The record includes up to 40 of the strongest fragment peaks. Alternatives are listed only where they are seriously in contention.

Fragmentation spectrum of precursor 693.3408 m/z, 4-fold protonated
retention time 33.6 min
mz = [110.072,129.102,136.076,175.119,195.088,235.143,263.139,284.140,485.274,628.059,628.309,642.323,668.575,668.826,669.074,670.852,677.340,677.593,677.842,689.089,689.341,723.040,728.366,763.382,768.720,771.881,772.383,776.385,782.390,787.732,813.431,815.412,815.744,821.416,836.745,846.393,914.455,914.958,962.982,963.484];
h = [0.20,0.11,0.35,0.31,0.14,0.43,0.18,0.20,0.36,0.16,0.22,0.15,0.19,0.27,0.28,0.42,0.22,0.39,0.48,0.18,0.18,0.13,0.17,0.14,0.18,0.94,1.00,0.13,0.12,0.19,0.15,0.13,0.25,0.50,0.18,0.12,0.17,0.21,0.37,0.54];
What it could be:
1) VYM(ox)GHGGKPWVSDFSHPHYLAGRR	99%
Chemical formula: C126H180N38O32S; Precursor mass error: -0.2 ppm; Explained intensity: 88%; From protein: Cytosolic non-specific dipeptidase (CNDP2, Q96KP4); Location: 376-399; Neutral mass: 2769.334 Da
Peaks accounted for: [(772.38, "y(13)++ 13C"), (771.88, "y(13)++"), (963.48, "y(16)++ 13C"), (821.42, "y(14)++"), (677.84, "parent-CH4SO++++ 13C2"), (235.14, "a(2)"), (670.85, "y(11)++"), (677.59, "parent-CH4SO++++ 13C"), (962.98, "y(16)++"), (485.27, "y(8)++"), (136.08, "Y immonium"), (175.12, "y(1)"), (669.07, "y(23)++++ 13C2"), (668.83, "y(23)++++ 13C"), (677.34, "parent-CH4SO++++"), (914.96, "y(15)++ 13C"), (110.07, "H immonium"), (284.14, "PW internal"), (787.73, "y(21)+++"), (668.58, "y(23)++++"), (263.14, "b(2)"), (768.72, "y(20)+++"), (689.34, "parent-NH3++++ 13C"), (689.09, "parent-NH3++++"), (836.75, "y(22)+++"), (728.37, "y(12)++"), (914.46, "y(15)++"), (642.32, "y(16)+++"), (195.09, "GH internal"), (723.04, "y(19)+++"), (846.39, "b(8)"), (782.39, "b(8)-CH4SO")]

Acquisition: Sample origin: Homo sapiens. The digesting enzyme was trypsin. Ions fragmented via HCD.